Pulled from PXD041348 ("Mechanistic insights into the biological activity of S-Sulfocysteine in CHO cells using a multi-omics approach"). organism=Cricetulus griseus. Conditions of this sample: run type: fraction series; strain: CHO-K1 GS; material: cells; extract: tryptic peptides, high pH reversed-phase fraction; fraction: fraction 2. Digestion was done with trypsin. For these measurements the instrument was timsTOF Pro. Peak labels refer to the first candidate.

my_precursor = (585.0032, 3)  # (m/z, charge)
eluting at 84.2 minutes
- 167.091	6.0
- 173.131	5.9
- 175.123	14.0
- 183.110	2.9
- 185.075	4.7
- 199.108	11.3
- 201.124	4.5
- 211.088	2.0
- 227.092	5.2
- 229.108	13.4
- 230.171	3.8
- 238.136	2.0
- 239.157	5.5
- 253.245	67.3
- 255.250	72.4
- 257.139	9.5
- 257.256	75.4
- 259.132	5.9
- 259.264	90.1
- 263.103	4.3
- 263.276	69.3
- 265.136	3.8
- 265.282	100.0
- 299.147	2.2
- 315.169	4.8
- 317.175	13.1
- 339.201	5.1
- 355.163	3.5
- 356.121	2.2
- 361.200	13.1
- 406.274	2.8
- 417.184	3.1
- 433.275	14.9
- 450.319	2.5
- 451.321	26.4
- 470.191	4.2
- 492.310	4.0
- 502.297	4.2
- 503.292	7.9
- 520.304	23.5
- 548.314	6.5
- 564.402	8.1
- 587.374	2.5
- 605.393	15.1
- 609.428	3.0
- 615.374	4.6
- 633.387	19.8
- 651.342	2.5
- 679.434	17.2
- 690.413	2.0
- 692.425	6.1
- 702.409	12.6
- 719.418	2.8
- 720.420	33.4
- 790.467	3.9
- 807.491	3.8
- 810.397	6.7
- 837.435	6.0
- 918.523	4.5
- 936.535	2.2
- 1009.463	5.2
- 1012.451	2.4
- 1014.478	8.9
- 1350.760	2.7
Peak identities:
451.321 → y1
564.402 → y2
679.434 → y3
807.491 → y4
936.535 → y5
433.275 → b1
520.304 → b2
633.387 → b3
720.420 → b4
790.467 → y4-NH3
918.523 → y5-H2O
502.297 → b2-H2O
615.374 → b3-H2O
702.409 → b4-H2O
492.310 → a2
605.393 → a3
692.425 → a4
355.163 → int. PEQ
470.191 → int. PEQD
Possible sequences:
#1 [+304.2071]-QSLSPEQDIK[+304.2071]: very strong
Monoisotopic mass: 1751.9915 Da
Mass error: -2.1 ppm
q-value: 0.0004